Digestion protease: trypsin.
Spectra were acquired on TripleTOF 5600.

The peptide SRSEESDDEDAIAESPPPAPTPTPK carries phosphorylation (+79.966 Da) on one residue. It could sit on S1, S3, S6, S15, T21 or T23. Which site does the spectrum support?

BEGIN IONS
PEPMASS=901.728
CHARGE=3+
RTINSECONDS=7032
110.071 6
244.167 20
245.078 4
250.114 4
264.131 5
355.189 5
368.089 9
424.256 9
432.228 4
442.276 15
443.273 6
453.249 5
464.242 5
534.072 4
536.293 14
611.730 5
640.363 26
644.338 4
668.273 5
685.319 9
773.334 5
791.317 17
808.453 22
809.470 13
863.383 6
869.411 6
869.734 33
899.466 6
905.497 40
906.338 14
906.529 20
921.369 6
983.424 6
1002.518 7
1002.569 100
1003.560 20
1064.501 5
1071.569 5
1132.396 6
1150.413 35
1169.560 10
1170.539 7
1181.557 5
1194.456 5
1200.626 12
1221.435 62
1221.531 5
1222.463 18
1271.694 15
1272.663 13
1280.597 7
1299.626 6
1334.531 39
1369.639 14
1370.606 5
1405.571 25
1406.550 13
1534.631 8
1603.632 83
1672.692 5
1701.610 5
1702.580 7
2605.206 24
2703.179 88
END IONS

So it is S15: SRSEESDDEDAIAES[Phospho]PPPAPTPTPK. The modification must be on S15, not on T21, to fit y6 at 640.363, y9 at 905.497 and y10 at 1002.569. The ions y6 at 640.363, y9 at 905.497 and y10 at 1002.569 fit S15 and not T23. The fragment evidence, b10 at 1150.413, b11 at 1221.435 and b12 at 1334.531, agrees with S15 but not with S6.

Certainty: confident, 99%
Assigned peaks:
ion	m/z
y10	1002.569
precursor	2703.179
b15-H3PO4	1603.632
b11	1221.435
y9	905.497
b12	1334.531
b10	1150.413
y6	640.363
b13	1405.571
y8	808.453
y2	244.167
b7	791.317
y11-H3PO4^2+	536.293
b8	906.338
y13	1369.639
y12-H3PO4	1200.626
y11	1169.560
y4-H2O	424.256
y13^2+	685.319
b14	1534.631
y12-H2O	1280.597
b19-H3PO4^2+	983.424
b10-H2O	1132.396
b15	1701.610
y23-H2O^2+	1221.531
y11-H3PO4	1071.569
int DE	245.078